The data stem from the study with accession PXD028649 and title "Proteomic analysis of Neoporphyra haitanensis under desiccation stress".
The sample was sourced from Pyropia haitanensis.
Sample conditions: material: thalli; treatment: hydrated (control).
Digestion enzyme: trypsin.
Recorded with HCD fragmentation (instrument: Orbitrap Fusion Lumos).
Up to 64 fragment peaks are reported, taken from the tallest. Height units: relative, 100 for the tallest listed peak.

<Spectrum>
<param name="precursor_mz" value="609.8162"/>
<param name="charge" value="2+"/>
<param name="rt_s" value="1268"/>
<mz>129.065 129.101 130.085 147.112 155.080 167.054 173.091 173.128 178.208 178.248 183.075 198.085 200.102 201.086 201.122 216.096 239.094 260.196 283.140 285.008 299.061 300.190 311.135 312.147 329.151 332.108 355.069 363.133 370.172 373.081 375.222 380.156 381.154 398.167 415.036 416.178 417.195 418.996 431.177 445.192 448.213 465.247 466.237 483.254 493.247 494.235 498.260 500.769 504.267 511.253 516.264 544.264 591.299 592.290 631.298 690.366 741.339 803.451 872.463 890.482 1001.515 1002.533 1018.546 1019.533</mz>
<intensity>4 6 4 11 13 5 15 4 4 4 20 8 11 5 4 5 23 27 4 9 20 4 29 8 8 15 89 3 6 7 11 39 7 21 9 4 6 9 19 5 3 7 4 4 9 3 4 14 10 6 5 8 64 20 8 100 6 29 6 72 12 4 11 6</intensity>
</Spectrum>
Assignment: EAQSIVSEDIK, probability 0.99
Modifications: none
Elemental formula: C51H87N13O21
Monoisotopic mass: 1217.6139 Da
Mass error: +3.2 ppm
Backbone bonds with an ion: 9 of 10
From protein: ATP synthase subunit b', chloroplastic (atpG, M9PQX2)
Residues: 98-108
Measured neutral mass: 1217.618 Da
Order not fixed by the main ion series: E1-A2
Interpreted peaks:
ion	m/z
y1 +K	147.11
y2 +I	260.20
y3 +D	375.22
y4 +E	504.27
y5 +S	591.30
y6 +V	690.37
y7 +I	803.45
y8 +S	890.48
y9 +Q	1018.55
b2 +EA	201.09
b3 +Q	329.15
b4 +S	416.18
y1-H2O	129.10
y1-NH3	130.09
y8-H2O	872.46
y9-NH3	1001.52
y9-H2O²⁺	500.77
b2-H2O	183.08
b3-H2O	311.14
b4-H2O	398.17
b5-H2O	511.25
a2	173.09
internal-SI-CO	173.13
internal-QS-H2O	198.09
internal-AQ	200.10
internal-SI	201.12
internal-QS	216.10
internal-SIV	300.19
internal-SED	332.11
internal-VSED	431.18
internal-SEDI	445.19